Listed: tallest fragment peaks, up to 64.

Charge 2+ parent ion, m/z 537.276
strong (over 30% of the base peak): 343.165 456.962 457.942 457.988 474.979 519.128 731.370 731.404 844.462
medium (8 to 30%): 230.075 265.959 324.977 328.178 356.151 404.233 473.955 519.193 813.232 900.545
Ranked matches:
#1 NDLPVMWAK, high
Modified residues: none | Molecular formula: C49H76N12O13S | Intensity explained: 32% | Bonds covered: 3 of 8 | Observed mass: 1072.537 Da
Peak identities:
| m/z | ion |
|---|---|
| 230.075 | b(2) |
| 343.165 | b(3) |
| 404.233 | y(3) |
| 731.404 | y(6) |
| 844.462 | y(7) |

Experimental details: The protease here was trypsin.